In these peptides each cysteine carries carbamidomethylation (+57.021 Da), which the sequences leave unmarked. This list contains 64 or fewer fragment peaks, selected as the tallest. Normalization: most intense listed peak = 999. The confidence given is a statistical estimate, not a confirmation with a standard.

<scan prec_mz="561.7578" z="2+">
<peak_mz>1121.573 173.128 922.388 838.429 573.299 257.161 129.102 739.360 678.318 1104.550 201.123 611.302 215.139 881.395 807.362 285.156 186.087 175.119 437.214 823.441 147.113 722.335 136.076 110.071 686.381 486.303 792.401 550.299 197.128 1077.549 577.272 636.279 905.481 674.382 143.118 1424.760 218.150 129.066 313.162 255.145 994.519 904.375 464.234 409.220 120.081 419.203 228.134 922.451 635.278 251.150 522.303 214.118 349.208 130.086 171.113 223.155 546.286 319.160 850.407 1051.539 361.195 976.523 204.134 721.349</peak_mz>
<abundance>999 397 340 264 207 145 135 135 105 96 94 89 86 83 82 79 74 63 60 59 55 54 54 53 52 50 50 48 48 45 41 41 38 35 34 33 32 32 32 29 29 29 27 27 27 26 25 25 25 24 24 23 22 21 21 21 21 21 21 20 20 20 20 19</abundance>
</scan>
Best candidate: SIDETSEWR
Match probability: 0.99
Lower-ranked matches: none in contention
Molecular formula: C47H71N13O19
Matched intensity: 23%
Bond coverage: 6 of 8
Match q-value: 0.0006
Residues the ladder does not order: S1-I2, S6-E7
Assigned peaks:
- 173.128: a2
- 175.119: y1
- 201.123: b2
- 361.195: y2
- 577.272: y4
- 678.318: y5
- 807.362: y6
- 904.375: y7-H2O
- 922.388: y7

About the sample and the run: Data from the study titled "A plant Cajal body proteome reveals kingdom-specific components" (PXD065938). Origin (species): Nicotiana benthamiana. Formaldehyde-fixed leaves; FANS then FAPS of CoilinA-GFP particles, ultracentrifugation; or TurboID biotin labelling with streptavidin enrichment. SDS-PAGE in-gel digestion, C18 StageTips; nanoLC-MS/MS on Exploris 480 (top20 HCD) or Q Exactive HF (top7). Conditions of this sample: material: leaf nuclear fractions and isolated Cajal bodies; extract: fluorescence-activated sorted nuclei and particles, crosslink reversed; method: label-free, Orbitrap Exploris 480, top20 HCD; pooled peak list. Digestion of the proteins employed trypsin. Multiply charged fragments may be listed at their singly charged m/z, since the data were charge-deconvoluted.